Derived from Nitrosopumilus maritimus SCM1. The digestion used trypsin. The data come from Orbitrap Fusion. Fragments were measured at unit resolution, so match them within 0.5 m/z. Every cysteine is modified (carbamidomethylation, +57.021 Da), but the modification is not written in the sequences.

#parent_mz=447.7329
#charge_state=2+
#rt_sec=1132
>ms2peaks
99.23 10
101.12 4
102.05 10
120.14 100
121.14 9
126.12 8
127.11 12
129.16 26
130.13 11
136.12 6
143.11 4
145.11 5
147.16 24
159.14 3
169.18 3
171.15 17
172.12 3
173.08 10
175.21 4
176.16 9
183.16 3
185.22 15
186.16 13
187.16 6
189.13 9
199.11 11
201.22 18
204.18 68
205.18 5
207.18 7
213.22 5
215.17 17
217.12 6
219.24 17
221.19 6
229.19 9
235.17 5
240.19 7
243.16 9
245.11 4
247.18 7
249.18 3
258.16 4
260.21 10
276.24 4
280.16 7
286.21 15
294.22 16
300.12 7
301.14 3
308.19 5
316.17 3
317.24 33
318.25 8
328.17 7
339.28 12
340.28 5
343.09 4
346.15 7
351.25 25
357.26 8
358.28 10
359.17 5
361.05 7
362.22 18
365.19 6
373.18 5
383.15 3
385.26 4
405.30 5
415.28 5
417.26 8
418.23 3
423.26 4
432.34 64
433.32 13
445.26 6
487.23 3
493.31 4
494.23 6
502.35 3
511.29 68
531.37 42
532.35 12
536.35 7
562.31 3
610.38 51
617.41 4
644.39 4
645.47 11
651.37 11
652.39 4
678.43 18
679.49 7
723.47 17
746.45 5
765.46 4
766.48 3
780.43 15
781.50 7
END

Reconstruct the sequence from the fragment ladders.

Charge 2+ and m/z 447.7329 put the neutral mass of the precursor at 893.451 Da.

y ions read from the C-terminal end; the starting point is water plus a proton (19.018):
y1 147.16: +128.14 = K/Q
y2 204.18: +57.02 = G
y3 317.24: +113.06 = L/I
y4 432.34: +115.10 = D
y5 531.37: +99.03 = V
y6 678.43: +147.06 = F
y7 765.46: +87.03 = S
The gap from the last y ion to the whole peptide (MH+) is 129.00, which corresponds to E

Peptide matched to the spectrum: ESFVDIGK, computed mass 893.449 Da. Caveat: nothing in these steps tells L from I or K from Q.

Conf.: 99%
Ions assigned: a1 (102.05); F immonium (120.14); y1-H2O (129.16); y1 (147.16); a2 (189.13); b2-H2O (199.11); y2 (204.18); b2 (217.12); y3 (317.24); b3-H2O (346.15); y4-NH3 (415.28); y4 (432.34); y4+i (433.32); b4-H2O (445.26); y5 (531.37); y5+i (532.35); y6 (678.43); y6+i (679.49); y7 (765.46)